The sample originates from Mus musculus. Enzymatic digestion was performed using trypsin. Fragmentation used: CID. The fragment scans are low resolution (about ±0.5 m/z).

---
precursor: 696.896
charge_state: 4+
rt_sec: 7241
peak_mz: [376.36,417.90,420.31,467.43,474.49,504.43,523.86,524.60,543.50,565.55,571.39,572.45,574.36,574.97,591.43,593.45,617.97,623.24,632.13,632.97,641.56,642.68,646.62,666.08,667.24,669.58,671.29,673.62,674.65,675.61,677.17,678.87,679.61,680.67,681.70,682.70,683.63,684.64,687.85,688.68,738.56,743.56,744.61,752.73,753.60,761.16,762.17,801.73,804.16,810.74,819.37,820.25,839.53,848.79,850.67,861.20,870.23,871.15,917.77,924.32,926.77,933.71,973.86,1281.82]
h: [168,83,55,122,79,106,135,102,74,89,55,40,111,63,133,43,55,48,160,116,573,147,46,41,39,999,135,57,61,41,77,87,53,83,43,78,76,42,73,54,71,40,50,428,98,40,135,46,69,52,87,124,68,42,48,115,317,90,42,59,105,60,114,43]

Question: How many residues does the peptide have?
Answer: 20 amino acid residues.

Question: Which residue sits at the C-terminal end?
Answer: Lysine, written K.

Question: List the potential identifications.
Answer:
  VK[+229.1629]DVYVITDQIPVFVTM[+15.9949]SQK[+229.1629], 99%

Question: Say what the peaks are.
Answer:
641.56 → y9(2+)
752.73 → b11(2+)
870.23 → y13(2+)
376.36 → y1
632.13 → b9(2+)
523.86 → b7(2+)
762.17 → y11(2+)
671.29 → b4
591.43 → y3
467.43 → b6(2+)
861.20 → y13-H2O(2+)
973.86 → b15(2+)
574.36 → b8(2+) or y3-NH3
504.43 → y2
926.77 → y14(2+)
819.37 → y12(2+)
417.90 → b5(2+)
543.50 → y7(2+)
738.56 → y4
839.53 → y5
933.71 → b6
924.32 → b14(2+)
420.31 → y5(2+)
850.67 → b13(2+)
1281.82 → y9

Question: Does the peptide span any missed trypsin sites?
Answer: n = 1; after K2.

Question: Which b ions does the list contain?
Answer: b4, b5, b6, b7, b9, b11, b13, b14 and b15.

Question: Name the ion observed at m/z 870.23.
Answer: At m/z 870.23: y13(2+), corresponding to the last 13 residues (TDQIPVFVTMSQK), charge 2+.

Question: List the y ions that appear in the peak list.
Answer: y1, y2, y3, y4, y5, y7, y9, y11, y12, y13 and y14.